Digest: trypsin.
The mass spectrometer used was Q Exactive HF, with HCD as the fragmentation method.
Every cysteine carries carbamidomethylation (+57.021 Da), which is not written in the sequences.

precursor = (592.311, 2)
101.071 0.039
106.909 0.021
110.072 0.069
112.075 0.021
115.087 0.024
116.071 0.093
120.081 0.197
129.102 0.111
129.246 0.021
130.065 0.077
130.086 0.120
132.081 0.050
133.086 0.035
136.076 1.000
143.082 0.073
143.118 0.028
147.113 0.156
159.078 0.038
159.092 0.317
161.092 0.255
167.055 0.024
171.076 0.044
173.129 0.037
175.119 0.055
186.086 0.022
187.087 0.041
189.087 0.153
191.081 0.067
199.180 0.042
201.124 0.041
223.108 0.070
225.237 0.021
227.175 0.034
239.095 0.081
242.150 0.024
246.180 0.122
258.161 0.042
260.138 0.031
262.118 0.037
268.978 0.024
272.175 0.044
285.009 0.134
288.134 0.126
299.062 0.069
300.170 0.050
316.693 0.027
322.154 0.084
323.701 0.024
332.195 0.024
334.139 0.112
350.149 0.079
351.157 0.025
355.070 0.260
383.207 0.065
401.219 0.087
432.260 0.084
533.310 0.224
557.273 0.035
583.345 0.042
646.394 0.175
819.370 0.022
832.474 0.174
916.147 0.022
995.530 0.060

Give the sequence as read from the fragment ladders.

The 2+ precursor ion, m/z 592.311, has neutral mass 1182.607 Da.

The y ions, taken from the C-terminus, build up from water plus a proton (19.018):
y1 147.113: +128.095 = K
y2 246.180: +99.067 = V
y3 432.260: +186.080 = W
y4 533.310: +101.050 = T
y5 646.394: +113.084 = L/I
y6 832.474: +186.080 = W
y7 995.530: +163.056 = Y
Gap from the last y ion to MH+: 188.08 = perhaps S + T (order unknown)

Combined: [gap 188.08]YWLTWVK. These steps give only the mass of each gap. L is written for L/I.

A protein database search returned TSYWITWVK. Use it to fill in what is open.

TS weighs 188.080, for the gap of 188.08.
Whole peptide: calculated 1182.607 Da, measured 1182.607.

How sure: near certain
Ions assigned: 129.102: y1-18, 130.086: y1-17, 136.076: imm Y, 147.113: y1, 159.092: imm W, 161.092: a2, 171.076: b2-18, 189.087: b2, 246.180: y2, 260.138: TW-28 internal, 272.175: WI-28 internal, 288.134: TW internal, 300.170: WI internal, 322.154: YW-28 internal, 323.701: y5^2+, 334.139: b3-18, 350.149: YW internal, 383.207: WIT-18 internal, 401.219: WIT internal, 432.260: y3, 533.310: y4, 646.394: y5, 832.474: y6, 995.530: y7